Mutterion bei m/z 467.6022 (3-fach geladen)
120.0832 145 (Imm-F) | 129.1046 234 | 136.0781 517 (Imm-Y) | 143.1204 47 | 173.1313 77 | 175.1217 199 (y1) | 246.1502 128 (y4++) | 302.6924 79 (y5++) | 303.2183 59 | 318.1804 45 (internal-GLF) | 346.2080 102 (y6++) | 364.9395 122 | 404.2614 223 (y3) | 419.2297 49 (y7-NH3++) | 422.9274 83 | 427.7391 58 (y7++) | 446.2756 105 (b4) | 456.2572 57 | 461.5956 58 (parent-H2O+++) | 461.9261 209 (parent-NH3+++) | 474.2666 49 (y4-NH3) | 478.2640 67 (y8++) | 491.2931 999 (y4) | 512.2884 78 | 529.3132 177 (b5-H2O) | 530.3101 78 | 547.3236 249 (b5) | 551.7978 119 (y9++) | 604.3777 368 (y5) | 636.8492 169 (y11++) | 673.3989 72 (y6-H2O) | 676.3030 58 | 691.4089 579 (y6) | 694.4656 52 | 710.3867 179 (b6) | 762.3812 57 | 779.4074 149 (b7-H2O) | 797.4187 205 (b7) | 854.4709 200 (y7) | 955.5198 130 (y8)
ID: KGLFTYSLSTKR (confident)
Precursor mass error: +1.7 ppm
Measured neutral mass: 1399.785 Da
Residues whose order the peaks leave open: G2-L3, T10-K11

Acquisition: Sample organism: Homo sapiens. The digesting enzyme was trypsin. MS/MS fragmentation: HCD.